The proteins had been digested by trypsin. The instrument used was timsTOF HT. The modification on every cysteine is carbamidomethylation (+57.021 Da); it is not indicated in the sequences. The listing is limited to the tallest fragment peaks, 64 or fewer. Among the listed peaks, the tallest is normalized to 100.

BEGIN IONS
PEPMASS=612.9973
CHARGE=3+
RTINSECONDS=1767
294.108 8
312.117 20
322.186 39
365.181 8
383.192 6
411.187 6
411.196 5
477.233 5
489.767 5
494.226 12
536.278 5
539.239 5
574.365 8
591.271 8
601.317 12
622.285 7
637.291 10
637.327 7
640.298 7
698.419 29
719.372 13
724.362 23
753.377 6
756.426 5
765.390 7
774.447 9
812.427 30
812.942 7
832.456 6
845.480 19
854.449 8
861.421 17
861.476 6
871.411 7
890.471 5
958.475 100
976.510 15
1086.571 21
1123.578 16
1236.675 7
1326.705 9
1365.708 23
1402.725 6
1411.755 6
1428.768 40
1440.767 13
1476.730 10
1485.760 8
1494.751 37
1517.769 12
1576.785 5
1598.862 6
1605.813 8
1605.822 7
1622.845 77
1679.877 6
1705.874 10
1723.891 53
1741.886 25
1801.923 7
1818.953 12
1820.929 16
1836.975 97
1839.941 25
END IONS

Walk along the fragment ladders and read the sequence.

Converting the precursor at m/z 612.9973 (3+) to neutral mass gives 1835.970 Da.

Beginning at water plus a proton (19.018), read the y ions from the C-terminus:
y 477.233: +458.215 = an unresolved gap
y 591.271: +114.038 = N
y 719.372: +128.101 = K
y 832.456: +113.084 = L/I
y 976.510: +144.054 = perhaps G + S (order unknown)
y 1123.578: +147.068 = F
y 1236.675: +113.097 = L/I
y 1365.708: +129.033 = E
y 1494.751: +129.043 = E
y 1622.845: +128.094 = K
y 1723.891: +101.046 = T
Subtracting the last y ion from MH+: 113.09 = L/I

b ions, from the N-terminus, starting at a proton (1.007):
b 601.317: +600.310 = an unresolved gap
b 861.476: +260.159 = perhaps F + L/I (order unknown)

These singly charged ions give only part of the sequence: LTKEELF(144.054 Da)LKN(458.215 Da). Any L could be I.

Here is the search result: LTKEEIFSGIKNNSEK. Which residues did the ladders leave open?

144.054: SG, 144.053 by calculation
458.215: NSEK, 458.213 by calculation
Peptide mass: 1835.963 Da (calculated).

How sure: 0.99
Interpreted peaks: y4 at 477.233; y5 at 591.271; b5 at 601.317; y6 at 719.372; y7 at 832.456; b7 at 861.476; y9 at 976.510; y10 at 1123.578; y11 at 1236.675; y12 at 1365.708; y13-18 at 1476.730; y13 at 1494.751; y14-17 at 1605.813; y14 at 1622.845; y15-18 at 1705.874; y15 at 1723.891; parent at 1836.975